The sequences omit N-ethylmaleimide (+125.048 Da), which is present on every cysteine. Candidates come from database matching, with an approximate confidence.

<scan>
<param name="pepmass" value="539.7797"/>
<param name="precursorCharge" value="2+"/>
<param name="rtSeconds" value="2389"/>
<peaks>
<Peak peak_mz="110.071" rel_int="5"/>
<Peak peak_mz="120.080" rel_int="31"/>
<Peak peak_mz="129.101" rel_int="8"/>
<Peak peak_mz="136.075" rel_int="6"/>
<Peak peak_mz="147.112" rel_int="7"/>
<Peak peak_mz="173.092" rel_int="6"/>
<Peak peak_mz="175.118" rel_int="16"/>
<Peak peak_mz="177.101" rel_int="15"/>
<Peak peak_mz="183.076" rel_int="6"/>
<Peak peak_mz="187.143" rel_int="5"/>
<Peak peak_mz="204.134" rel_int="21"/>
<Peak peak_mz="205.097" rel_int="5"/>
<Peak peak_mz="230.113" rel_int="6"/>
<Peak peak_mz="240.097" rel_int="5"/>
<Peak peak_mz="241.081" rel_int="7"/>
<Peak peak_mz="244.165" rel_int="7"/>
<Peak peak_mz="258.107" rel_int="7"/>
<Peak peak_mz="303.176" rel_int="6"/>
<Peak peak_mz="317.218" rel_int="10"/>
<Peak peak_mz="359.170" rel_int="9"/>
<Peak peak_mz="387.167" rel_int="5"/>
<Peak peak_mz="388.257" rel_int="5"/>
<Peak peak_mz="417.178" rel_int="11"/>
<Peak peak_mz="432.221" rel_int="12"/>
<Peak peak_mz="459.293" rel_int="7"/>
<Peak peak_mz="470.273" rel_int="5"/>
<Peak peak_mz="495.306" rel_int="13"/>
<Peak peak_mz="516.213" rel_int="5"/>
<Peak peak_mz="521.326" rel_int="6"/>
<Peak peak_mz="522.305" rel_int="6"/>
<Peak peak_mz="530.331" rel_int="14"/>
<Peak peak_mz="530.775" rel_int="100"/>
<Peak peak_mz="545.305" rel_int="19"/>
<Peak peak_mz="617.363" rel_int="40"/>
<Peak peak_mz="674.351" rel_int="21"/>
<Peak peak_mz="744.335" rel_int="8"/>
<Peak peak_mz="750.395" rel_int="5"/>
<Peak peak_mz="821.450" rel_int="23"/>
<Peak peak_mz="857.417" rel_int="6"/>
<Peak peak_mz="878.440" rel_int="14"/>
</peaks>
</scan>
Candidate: QEGFSAAAIGK
Assignment confidence: 99%
Modifications: none; Formula: C47H75N13O16; Calculated mass: 1077.5455 Da; Matched intensity: 63%; Protein match: Proteophosphoglycan ppg4 (FGENESH: predicted gene_15.245, A0A0K3CQ24); Protein positions: 392-402; Protein's organism: Rhodotorula toruloides; Order not shown by the fragments: Q1-E2, G3-F4
Ions assigned:
- 147.112: y1
- 204.134: y2
- 317.218: y3
- 388.257: y4
- 459.293: y5
- 530.331: y6
- 617.363: y7
- 821.450: y9
- 258.107: b2
- 129.101: y1-H2O
- 240.097: b2-H2O
- 241.081: b2-NH3
- 744.335: b8-H2O
- 857.417: b9-H2O
- 230.113: a2
- 530.775: prec-H2O++
- 177.101: int(GF-CO)
- 205.097: int(GF)
- 120.080: imm F
Likely also present: EAGFELEQR [z=2] - y1 175.118, y2 303.176, y3 432.221, y4 545.305, y5 674.351, y7 878.440

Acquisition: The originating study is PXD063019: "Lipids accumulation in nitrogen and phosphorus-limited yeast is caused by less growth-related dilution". Species listed for the study: Yarrowia lipolytica and Rhodotorula toruloides. Experimental condition: strain: IFO0880; material: cells; method: label-free data-dependent acquisition, Orbitrap Fusion Lumos. Cleavage enzyme: trypsin. Fragment ions were generated by HCD.